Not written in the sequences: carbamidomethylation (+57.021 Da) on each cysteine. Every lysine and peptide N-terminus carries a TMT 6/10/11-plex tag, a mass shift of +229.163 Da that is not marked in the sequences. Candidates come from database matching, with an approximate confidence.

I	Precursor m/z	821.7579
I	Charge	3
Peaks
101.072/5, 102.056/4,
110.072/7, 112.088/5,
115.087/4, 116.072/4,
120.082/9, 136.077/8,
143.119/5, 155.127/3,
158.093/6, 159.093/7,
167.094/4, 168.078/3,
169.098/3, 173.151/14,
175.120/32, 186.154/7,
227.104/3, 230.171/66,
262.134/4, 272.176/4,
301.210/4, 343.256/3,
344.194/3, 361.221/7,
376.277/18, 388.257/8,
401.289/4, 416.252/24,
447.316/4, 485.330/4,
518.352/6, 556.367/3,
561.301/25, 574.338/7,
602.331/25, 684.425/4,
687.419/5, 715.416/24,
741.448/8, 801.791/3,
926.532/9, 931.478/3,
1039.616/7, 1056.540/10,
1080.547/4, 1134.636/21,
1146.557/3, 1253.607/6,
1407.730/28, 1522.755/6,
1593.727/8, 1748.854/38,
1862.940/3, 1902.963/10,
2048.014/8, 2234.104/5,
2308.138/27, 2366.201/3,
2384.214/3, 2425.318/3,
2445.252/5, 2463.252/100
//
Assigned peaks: {"p": 2463.25, "whole tag": 230.17, "y14": 1748.85, "y1": 175.12, "y11": 1407.73, "y5": 561.30, "b2": 602.33, "b1": 416.25, "b3": 715.42, "y8": 1134.64, "b6": 1056.54, "b12": 1902.96, "y16": 2048.01, "a1": 388.26, "a2": 574.34, "immonium W": 159.09, "y3": 361.22, "y12": 1522.76, "y1-NH3": 158.09, "a3": 687.42, "immonium R-NH3": 112.09, "immonium E": 102.06, "y15 2+": 931.48, "int. PE": 227.10, "y3-NH3": 344.19}
Potential peptides: {"WWLPEDGTDKTDAESVR": 0.99}
PTMs: only the fixed ones | Chemical formula: C104[13C]8H169N25[15N]2O35 | Calculated monoisotopic mass: 2462.2483 Da | Bond coverage: 9 of 16 | Source protein: 2-Hydroxy-acid oxidase, FAD-binding subunit (glcE, Q0K750) | Location: 295-311 | Order not shown by the fragments: P4-E5, G7-D9, K10-D12, A13-E14, S15-V16

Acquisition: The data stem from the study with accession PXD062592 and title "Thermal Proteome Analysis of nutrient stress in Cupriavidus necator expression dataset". Sample source (organism): Cupriavidus necator H16. The study examines how Cupriavidus necator H16 responds to nitrogen limitation, which induces PHA bioplastic production. Cells were grown 48 h in minimal gluconate medium with full or limited ammonium. They were compared by expression proteomics and by TMT-labelled thermal proteome profiling of intact cells across a heat gradient. Recorded for this sample: strain: H16; material: cells. enzyme=trypsin. Instrument of acquisition: Q Exactive. Processing: isotope clusters collapsed and converted to charge 1; other peaks left as measured.